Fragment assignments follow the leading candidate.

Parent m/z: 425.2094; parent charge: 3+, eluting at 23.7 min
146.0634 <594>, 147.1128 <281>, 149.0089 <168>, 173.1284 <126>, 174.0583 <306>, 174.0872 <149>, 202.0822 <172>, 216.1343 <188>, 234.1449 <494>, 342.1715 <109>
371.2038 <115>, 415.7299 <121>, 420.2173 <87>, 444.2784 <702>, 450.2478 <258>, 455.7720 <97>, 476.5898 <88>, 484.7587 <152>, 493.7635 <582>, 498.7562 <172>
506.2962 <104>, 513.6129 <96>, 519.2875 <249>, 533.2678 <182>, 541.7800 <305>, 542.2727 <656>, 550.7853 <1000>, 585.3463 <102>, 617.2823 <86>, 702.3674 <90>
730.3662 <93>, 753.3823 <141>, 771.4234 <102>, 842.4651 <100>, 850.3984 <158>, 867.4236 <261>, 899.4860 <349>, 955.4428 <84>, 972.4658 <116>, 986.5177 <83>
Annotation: 146.0634 a_1, 147.1128 y_1, 174.0583 b_1, 174.0872 internal-NS-28, 202.0822 internal-NS, 216.1343 y_2-18, 234.1449 y_2, 371.2038 y_3, 450.2478 y_8^2+, 484.7587 y_9-18^2+, 493.7635 y_9^2+, 541.7800 y_10-18^2+, 542.2727 y_10-17^2+, 550.7853 y_10^2+, 771.4234 y_6, 842.4651 y_7, 899.4860 y_8, 986.5177 y_9
Peptide matches:
1) [Acetyl]-MNSGAMRIHSK	very strong, 99%
PTMs: acetylation on the N-terminus
Molecular formula: C51H88N18O16S2
Error: -0.3 ppm
Cleavages seen: 8 of 10
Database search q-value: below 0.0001
Protein: Protein DBF4 homolog A (DBF4, Q9UBU7)
Protein positions: 1-11
Precursor neutral mass: 1272.606 Da
Residues the ladder does not order: M6-I8

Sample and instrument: Organisms in this study: Homo sapiens and Mus musculus. Recorded for this sample: genotype: JMJD5 catalytically dead mutant. The peptides come from proteins digested with trypsin. Spectra were recorded on Orbitrap Fusion Lumos using HCD fragmentation.